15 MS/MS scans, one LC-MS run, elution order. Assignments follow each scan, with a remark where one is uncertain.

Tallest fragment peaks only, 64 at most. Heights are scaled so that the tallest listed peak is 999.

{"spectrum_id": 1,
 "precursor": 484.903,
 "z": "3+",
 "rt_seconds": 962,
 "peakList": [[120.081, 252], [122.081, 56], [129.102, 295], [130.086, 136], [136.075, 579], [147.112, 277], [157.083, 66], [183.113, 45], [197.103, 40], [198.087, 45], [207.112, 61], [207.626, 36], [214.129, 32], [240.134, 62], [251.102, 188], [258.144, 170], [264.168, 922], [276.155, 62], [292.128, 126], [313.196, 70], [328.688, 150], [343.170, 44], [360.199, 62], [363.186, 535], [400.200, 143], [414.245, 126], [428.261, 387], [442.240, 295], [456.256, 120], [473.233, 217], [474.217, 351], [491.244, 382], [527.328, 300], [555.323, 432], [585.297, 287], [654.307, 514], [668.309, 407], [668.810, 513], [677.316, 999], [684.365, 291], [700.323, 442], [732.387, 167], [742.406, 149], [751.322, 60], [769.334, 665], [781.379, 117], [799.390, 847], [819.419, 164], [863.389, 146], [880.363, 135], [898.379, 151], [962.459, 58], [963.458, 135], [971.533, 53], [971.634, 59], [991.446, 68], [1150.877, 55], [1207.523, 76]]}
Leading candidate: VGREIEDYQSEK 0.99
Modified residues: none | Calculated mass: 1451.6892 Da | Bond coverage: 10 of 11
Peak annotations: 129.102 [a2+]; 130.086 [y1-NH3+]; 136.075 [imm(Y)]; 147.112 [y1+]; 214.129 [int GR]; 258.144 [y2-H2O+]; 276.155 [y2+]; 292.128 [int YQ]; 313.196 [b3+]; 343.170 [int GRE]; 363.186 [y3+]; 400.200 [b7++]; 414.245 [a4+]; 442.240 [b4+]; 456.256 [int GREI]; 473.233 [y4-H2O+]; 474.217 [y4-NH3+]; 491.244 [y4+]; 527.328 [a5+]; 555.323 [b5+]; 654.307 [y5+]; 668.309 [y11-H2O++]; 668.810 [y11-H2O++ 13C]; 677.316 [y11++]; 684.365 [b6+]; 751.322 [y6-H2O+]; 769.334 [y6+]; 781.379 [b7-H2O+]; 799.390 [b7+]; 880.363 [y7-H2O+]; 898.379 [y7+]; 962.459 [b8+]

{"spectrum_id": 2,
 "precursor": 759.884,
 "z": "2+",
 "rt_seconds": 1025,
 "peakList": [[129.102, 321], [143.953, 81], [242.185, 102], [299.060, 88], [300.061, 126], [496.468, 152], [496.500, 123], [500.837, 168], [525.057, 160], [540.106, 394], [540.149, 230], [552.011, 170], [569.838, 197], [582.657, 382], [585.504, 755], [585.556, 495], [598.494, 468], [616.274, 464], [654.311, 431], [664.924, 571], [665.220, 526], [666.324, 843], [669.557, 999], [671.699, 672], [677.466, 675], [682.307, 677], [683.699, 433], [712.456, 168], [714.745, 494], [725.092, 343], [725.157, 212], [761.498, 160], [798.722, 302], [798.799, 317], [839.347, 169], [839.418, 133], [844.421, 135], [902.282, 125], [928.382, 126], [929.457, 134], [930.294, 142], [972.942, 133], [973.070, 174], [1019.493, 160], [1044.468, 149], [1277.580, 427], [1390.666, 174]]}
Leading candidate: KIEESQVDDQLSK 0.90
Modified residues: none | Calculated mass: 1517.7573 Da | Bond coverage: 5 of 12
Peak annotations: 129.102 [y1-H2O+]; 242.185 [b2+]; 929.457 [b8+]; 1019.493 [y9+]; 1044.468 [b9+]; 1277.580 [y11+]; 1390.666 [y12+]

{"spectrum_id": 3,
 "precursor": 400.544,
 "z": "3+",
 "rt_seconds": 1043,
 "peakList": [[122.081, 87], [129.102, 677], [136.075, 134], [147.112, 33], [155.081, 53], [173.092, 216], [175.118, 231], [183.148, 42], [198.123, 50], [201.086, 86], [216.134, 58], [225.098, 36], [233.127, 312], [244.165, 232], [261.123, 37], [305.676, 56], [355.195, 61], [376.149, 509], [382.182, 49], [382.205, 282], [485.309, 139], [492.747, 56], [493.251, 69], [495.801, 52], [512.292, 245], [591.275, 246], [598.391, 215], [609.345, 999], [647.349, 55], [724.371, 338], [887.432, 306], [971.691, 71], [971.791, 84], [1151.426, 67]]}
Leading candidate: SKPYDPLSHR 0.98
Modified residues: none | Calculated mass: 1198.6095 Da | Bond coverage: 6 of 9
Peak annotations: 136.075 [imm(Y)]; 175.118 [y1+]; 198.123 [b2-H2O+]; 216.134 [b2+]; 225.098 [int SH]; 233.127 [int PY-CO]; 261.123 [int PY]; 376.149 [int PYD]; 382.182 [y3-NH3+]; 492.747 [y8++]; 493.251 [y8++ 13C]; 512.292 [y4+]; 591.275 [b5+]; 609.345 [y5+]; 724.371 [y6+]; 887.432 [y7+]

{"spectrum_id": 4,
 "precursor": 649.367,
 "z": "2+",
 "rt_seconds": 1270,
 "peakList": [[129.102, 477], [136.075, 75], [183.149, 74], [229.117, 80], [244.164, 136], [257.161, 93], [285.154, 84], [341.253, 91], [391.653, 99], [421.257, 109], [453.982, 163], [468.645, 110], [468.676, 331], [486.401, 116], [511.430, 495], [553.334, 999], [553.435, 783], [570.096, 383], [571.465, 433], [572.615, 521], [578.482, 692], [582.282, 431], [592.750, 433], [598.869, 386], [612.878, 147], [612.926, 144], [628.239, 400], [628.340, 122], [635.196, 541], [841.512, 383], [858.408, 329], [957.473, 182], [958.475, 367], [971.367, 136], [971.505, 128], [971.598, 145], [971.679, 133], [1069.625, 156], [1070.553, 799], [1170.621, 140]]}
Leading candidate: KVIVNAWENPK 0.90
Modified residues: none | Calculated mass: 1296.7190 Da | Bond coverage: 4 of 10 | Protein's organism: Spironucleus salmonicida
Peak annotations: 129.102 [y1-H2O+]; 244.164 [y2+]; 341.253 [b3+]; 858.408 [y7+]; 957.473 [y8+]; 1070.553 [y9+]

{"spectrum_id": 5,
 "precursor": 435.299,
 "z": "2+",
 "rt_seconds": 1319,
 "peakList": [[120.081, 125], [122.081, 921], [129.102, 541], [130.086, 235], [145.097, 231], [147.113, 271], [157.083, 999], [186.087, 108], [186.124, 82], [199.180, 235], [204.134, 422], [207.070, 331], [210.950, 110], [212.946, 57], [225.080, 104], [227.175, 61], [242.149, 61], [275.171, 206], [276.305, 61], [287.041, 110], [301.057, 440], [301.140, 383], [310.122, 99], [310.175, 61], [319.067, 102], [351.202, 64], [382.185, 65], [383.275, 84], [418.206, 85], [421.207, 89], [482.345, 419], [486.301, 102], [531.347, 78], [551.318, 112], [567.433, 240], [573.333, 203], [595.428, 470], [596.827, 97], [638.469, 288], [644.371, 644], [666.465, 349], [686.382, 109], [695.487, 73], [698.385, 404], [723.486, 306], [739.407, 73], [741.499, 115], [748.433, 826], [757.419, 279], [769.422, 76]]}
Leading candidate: RLIVLAGK 0.99
Modified residues: none | Calculated mass: 868.5858 Da | Bond coverage: 5 of 7 | Protein's organism: Spironucleus salmonicida
Peak annotations: 129.102 [y1-H2O+]; 130.086 [y1-NH3+]; 147.113 [y1+]; 186.124 [y2-H2O+]; 204.134 [y2+]; 242.149 [int LAG]; 275.171 [y3+]; 383.275 [b3+]; 482.345 [b4+]; 567.433 [a5+]; 595.428 [b5+]; 638.469 [a6+]; 666.465 [b6+]; 695.487 [a7+]; 723.486 [b7+]

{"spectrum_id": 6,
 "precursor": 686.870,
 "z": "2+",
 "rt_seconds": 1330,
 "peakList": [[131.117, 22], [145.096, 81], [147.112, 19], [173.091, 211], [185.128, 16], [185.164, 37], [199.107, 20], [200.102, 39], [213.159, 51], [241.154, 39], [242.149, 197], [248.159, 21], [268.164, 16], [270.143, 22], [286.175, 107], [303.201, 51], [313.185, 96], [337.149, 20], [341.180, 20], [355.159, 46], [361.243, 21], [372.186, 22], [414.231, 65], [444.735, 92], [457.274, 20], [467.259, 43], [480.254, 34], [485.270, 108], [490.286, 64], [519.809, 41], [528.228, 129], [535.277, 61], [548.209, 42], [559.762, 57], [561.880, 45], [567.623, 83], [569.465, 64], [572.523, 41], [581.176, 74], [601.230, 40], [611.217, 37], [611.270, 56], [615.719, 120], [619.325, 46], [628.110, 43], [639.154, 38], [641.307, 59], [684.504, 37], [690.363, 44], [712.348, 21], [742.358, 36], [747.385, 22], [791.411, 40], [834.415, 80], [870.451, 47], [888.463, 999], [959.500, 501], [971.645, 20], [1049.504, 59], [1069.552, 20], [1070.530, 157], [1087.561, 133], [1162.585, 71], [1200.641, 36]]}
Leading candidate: TALQAPTAEEITK 0.99
Modified residues: none | Calculated mass: 1371.7246 Da | Bond coverage: 11 of 12
Peak annotations: 145.096 [a2+]; 147.112 [y1+]; 173.091 [b2+]; 185.128 [int AL]; 199.107 [int PT]; 200.102 [int QA]; 242.149 [int LQ]; 248.159 [y2+]; 268.164 [b3-H2O+]; 270.143 [int APT]; 286.175 [b3+]; 313.185 [int ALQ]; 341.180 [int APTA]; 361.243 [y3+]; 414.231 [b4+]; 444.735 [y8++]; 457.274 [a5+]; 467.259 [b5-H2O+]; 480.254 [y9++]; 485.270 [b5+]; 490.286 [y4+]; 528.228 [int PTAEE]; 535.277 [y10-H2O++]; 619.325 [y5+]; 641.307 [int PTAEEI]; 690.363 [y6+]; 791.411 [y7+]; 870.451 [y8-H2O+]; 888.463 [y8+]; 959.500 [y9+]; 1069.552 [y10-H2O+]; 1070.530 [y10-NH3+]; 1087.561 [y10+]; 1200.641 [y11+]

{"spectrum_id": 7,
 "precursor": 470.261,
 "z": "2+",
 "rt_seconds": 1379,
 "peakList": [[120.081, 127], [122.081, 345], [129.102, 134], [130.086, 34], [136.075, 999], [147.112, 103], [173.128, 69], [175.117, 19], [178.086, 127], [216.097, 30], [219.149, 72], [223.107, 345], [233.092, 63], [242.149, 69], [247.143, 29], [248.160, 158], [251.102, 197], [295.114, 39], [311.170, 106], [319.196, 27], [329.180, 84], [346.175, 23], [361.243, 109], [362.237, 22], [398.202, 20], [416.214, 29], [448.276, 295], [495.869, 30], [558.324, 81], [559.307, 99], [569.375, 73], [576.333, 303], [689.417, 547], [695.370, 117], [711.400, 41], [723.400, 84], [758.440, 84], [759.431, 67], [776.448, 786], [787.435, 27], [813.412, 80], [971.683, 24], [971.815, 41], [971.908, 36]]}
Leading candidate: YSLQSLTK 0.99
Modified residues: none | Calculated mass: 938.5073 Da | Bond coverage: 7 of 7 | Protein's organism: Spironucleus salmonicida
Peak annotations: 129.102 [y1-H2O+]; 130.086 [y1-NH3+]; 136.075 [imm(Y)]; 147.112 [y1+]; 216.097 [int QS]; 223.107 [a2+]; 233.092 [b2-H2O+]; 242.149 [int LQ]; 248.160 [y2+]; 251.102 [b2+]; 311.170 [int SLQ-H2O]; 329.180 [int SLQ]; 346.175 [b3-H2O+]; 361.243 [y3+]; 416.214 [int SLQS]; 448.276 [y4+]; 558.324 [y5-H2O+]; 559.307 [y5-NH3+]; 576.333 [y5+]; 689.417 [y6+]; 758.440 [y7-H2O+]; 776.448 [y7+]

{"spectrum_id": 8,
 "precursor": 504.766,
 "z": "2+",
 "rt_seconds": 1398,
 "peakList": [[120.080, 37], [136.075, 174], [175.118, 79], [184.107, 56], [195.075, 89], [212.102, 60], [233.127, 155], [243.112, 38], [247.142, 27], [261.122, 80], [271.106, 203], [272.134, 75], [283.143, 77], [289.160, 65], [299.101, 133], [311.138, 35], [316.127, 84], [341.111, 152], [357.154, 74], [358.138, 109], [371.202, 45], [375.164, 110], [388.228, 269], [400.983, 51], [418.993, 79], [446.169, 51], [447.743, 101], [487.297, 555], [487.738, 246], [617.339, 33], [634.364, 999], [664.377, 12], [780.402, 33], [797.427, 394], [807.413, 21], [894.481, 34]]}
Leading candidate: NPYFVVNR 0.99
Modified residues: none | Calculated mass: 1007.5189 Da | Bond coverage: 7 of 7 | Protein's organism: Spironucleus salmonicida
Peak annotations: 120.080 [imm(F)]; 136.075 [imm(Y)]; 175.118 [y1+]; 184.107 [a2+]; 195.075 [b2-NH3+]; 212.102 [b2+]; 233.127 [int PY-CO]; 247.142 [int FV]; 261.122 [int PY]; 272.134 [y2-NH3+]; 283.143 [int YF-CO]; 289.160 [y2+]; 311.138 [int YF]; 357.154 [b3-H2O+]; 358.138 [b3-NH3+]; 371.202 [y3-NH3+]; 375.164 [b3+]; 388.228 [y3+]; 447.743 [y7++]; 487.297 [y4+]; 617.339 [y5-NH3+]; 634.364 [y5+]; 780.402 [y6-NH3+]; 797.427 [y6+]; 894.481 [y7+]

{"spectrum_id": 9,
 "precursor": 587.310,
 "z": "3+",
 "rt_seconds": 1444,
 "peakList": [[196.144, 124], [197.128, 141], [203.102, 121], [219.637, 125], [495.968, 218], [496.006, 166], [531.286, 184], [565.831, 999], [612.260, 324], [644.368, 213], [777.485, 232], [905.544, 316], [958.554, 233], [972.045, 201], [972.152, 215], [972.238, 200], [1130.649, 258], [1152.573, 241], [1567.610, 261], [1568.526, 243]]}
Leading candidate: QLEGSDPQQFELIKK 0.60 or none of these 0.40
Peak annotations: 565.831 [y9++]; 612.260 [b6-H2O+]; 777.485 [y6+]; 905.544 [y7+]; 1130.649 [y9+]

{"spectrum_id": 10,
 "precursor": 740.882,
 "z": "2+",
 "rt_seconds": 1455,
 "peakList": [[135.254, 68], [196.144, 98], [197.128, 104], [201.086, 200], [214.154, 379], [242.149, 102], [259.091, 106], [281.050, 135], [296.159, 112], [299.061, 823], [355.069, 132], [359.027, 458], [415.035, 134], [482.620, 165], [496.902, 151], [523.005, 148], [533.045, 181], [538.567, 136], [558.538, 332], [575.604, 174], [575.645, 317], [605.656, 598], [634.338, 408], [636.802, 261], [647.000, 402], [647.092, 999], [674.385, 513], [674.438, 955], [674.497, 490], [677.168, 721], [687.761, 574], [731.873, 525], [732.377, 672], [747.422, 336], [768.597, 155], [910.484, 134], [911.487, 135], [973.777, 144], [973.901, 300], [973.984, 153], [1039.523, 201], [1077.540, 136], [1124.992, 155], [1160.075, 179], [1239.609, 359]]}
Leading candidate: QIAEEYLGETVTK 0.90
Modified residues: none | Calculated mass: 1479.7457 Da | Bond coverage: 5 of 12
Peak annotations: 214.154 [a2+]; 242.149 [b2+]; 296.159 [b3-NH3+]; 634.338 [y6+]; 731.873 [parent-H2O++]; 732.377 [parent-H2O++ 13C]; 747.422 [y7+]; 910.484 [y8+]; 911.487 [y8+ 13C]; 1039.523 [y9+]; 1239.609 [y11+]

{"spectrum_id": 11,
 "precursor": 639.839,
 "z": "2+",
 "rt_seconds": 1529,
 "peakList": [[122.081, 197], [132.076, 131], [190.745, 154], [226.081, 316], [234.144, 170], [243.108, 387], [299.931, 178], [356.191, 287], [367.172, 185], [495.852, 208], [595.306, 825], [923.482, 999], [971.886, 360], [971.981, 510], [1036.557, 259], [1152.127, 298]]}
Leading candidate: NQINTIFVDSK 0.90
Modified residues: none | Calculated mass: 1277.6616 Da | Bond coverage: 4 of 10 | Protein's organism: Spironucleus salmonicida
Peak annotations: 226.081 [b2-NH3+]; 234.144 [y2+]; 243.108 [b2+]; 356.191 [b3+]; 595.306 [y5+]; 923.482 [y8+]; 1036.557 [y9+]

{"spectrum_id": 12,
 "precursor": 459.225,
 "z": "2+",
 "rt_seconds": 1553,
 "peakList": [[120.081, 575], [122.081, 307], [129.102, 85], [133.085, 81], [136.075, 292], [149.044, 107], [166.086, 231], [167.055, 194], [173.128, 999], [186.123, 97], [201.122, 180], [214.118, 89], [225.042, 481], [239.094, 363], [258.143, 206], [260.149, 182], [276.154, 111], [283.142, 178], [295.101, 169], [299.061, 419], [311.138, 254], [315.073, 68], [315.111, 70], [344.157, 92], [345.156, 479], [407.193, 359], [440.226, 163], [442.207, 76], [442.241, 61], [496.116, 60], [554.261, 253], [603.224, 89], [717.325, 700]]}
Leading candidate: SLYFMEK 0.98
Modified residues: none | Calculated mass: 916.4364 Da | Bond coverage: 4 of 6 | Protein's organism: Spironucleus salmonicida
Peak annotations: 120.081 [imm(F)]; 129.102 [y1-H2O+]; 136.075 [imm(Y)]; 173.128 [a2+]; 201.122 [b2+]; 258.143 [y2-H2O+]; 276.154 [y2+]; 283.142 [int YF-CO]; 311.138 [int YF]; 407.193 [y3+]; 554.261 [y4+]; 717.325 [y5+]

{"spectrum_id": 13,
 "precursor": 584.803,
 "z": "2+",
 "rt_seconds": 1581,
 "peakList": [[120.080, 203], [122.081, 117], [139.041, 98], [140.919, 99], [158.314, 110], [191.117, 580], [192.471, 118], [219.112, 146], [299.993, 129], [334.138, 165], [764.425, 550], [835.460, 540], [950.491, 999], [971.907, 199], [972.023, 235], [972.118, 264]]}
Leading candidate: AFDAGAQFTLK 0.90
Modified residues: none | Calculated mass: 1167.5924 Da | Bond coverage: 3 of 10 | Protein's organism: Spironucleus salmonicida
Peak annotations: 120.080 [imm(F)]; 191.117 [a2+]; 219.112 [b2+]; 334.138 [b3+]; 764.425 [y7+]; 835.460 [y8+]; 950.491 [y9+]

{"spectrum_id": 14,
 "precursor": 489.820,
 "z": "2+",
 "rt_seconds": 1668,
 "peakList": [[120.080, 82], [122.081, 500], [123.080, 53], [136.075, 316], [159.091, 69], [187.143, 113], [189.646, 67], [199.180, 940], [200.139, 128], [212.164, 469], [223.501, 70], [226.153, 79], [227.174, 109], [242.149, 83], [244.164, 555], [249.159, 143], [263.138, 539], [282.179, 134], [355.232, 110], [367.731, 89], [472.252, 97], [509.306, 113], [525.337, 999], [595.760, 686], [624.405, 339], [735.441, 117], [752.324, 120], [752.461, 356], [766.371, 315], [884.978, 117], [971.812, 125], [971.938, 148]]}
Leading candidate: LIQVPALPK 0.99
Modified residues: none | Calculated mass: 977.6274 Da | Bond coverage: 4 of 8
Peak annotations: 199.180 [a2+]; 226.153 [y2-H2O+]; 227.174 [b2+]; 242.149 [int IQ]; 244.164 [y2+]; 282.179 [int PAL]; 355.232 [b3+]; 525.337 [y5+]; 624.405 [y6+]; 735.441 [y7-NH3+]; 752.461 [y7+]

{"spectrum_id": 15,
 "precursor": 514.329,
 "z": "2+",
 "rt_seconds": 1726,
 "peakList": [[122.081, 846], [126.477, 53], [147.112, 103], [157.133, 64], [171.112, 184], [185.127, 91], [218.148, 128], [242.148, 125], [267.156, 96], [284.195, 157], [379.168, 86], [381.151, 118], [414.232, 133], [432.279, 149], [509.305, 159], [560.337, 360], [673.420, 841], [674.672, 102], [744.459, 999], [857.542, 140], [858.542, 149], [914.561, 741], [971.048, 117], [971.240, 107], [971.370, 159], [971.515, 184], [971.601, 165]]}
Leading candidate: LGLALQTLAK 0.99
Modified residues: none | Calculated mass: 1026.6437 Da | Bond coverage: 8 of 9
Peak annotations: 147.112 [y1+]; 157.133 [int LA-CO]; 171.112 [b2+]; 185.127 [int LA]; 218.148 [y2+]; 242.148 [int LQ]; 284.195 [b3+]; 414.232 [int ALQT]; 432.279 [y4+]; 560.337 [y5+]; 673.420 [y6+]; 744.459 [y7+]; 857.542 [y8+]; 858.542 [y8+ 13C]; 914.561 [y9+]

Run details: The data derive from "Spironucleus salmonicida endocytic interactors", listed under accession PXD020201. Taxonomy: Spironucleus salmonicida. Sample conditions: extract: native anti-HA co-immunoprecipitation eluate. Proteins were cut into peptides with trypsin. The instrument in this experiment was Orbitrap Fusion Lumos.